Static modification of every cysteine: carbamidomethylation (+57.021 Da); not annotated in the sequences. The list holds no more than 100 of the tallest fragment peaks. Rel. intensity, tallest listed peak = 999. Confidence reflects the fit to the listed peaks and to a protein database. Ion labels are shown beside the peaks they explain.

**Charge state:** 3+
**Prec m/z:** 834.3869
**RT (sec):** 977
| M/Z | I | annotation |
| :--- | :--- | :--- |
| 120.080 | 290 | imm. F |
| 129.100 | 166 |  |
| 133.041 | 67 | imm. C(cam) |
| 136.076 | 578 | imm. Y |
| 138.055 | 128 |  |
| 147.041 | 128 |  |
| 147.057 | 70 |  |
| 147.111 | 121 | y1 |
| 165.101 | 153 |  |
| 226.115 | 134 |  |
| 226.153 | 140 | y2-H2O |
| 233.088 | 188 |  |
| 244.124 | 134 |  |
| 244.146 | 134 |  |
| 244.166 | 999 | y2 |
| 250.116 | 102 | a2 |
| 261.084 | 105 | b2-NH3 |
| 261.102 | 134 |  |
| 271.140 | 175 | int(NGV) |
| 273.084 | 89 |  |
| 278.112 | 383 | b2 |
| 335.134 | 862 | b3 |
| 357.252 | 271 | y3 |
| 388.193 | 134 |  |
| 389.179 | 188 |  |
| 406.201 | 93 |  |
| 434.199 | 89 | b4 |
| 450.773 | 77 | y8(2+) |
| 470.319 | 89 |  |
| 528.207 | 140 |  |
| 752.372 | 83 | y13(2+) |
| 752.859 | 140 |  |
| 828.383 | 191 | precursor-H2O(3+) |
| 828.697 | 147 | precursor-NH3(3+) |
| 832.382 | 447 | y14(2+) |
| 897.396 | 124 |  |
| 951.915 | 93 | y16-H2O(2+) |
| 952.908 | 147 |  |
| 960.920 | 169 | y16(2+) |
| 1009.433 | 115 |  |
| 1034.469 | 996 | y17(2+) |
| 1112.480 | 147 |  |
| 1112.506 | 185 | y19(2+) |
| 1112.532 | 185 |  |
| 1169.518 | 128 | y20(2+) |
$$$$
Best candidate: YNGVFQECCQAEDK[Methyl]GACLLPK
Estimated probability: 40%
Alternatives: YNGVFQECCQAE[Methyl]DKGACLLPK 25%; YNGVFQECCQAED[Methyl]KGACLLPK 15%
The peaks do not settle the modification site.
Source protein: Albumin (ALB, P02769)
Taxon: Bos taurus
Neutral mass: 2500.139 Da

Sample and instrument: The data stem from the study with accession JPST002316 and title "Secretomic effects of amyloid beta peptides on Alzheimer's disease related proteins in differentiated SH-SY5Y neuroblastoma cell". Organism of origin: Homo sapiens. Sample details: strain: SH-SY5Y; material: culture medium (secretome); differentiation: retinoic acid and BDNF; treatment: none; medium: DMEM with 10% FBS; method: nanoLC ZenoTOF 7600 DDA. Proteolysis was carried out with trypsin.